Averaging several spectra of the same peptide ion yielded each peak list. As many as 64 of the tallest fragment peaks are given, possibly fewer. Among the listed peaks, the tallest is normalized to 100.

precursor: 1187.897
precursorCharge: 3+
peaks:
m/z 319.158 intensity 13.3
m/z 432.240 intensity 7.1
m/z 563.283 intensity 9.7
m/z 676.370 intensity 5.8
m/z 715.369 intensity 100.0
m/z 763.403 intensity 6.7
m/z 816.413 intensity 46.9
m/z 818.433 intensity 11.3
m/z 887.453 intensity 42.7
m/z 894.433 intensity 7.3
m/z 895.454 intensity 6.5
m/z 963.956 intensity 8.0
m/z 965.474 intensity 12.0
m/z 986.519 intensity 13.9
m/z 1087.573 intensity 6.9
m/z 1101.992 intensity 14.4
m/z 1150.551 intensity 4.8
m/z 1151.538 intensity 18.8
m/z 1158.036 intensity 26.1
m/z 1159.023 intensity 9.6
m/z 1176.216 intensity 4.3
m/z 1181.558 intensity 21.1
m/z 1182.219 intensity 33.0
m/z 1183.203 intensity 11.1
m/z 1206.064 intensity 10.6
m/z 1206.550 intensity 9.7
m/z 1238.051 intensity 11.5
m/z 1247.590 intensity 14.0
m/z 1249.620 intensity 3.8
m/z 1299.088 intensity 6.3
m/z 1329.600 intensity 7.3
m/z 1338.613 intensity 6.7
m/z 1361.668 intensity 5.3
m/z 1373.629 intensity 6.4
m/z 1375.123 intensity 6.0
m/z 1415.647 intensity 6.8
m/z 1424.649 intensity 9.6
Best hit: HTAPGVLSMAN[Deamidated]AGPNTN[Deamidated]GSQFFIC[Carbamidomethyl]TVATPWLDGK (confidence 45%); HTAPGVLSMANAGPN[Deamidated]TN[Deamidated]GSQFFIC[Carbamidomethyl]TVATPWLDGK (confidence 20%); HTAPGVLSMANAGPNTN[Deamidated]GSQ[Deamidated]FFIC[Carbamidomethyl]TVATPWLDGK (confidence 10%); HTAPGVLSMAN[Deamidated]AGPN[Deamidated]TNGSQFFIC[Carbamidomethyl]TVATPWLDGK (confidence 10%)
These differ only in where the modification sits.
Assignments under the best match:
ion	m/z
y6	715.369
y7	816.413
y8	887.453
p-NH3+++	1182.219
b23++	1158.036
b12	1151.538
y11	1247.590
y9	986.519
y3	319.158
b10	965.474
b24++	1238.051
y22++	1206.064
b6	563.283
y22++ isotope	1206.550
y17++	963.956
b9	894.433
b26-NH3++	1329.600
y4	432.240
y10	1087.573
b28-NH3++	1415.647
b8	763.403
b27++	1373.629
y24++	1299.088
b7	676.370

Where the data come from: Sample: Zea mays. Spectra were acquired by CID fragmentation.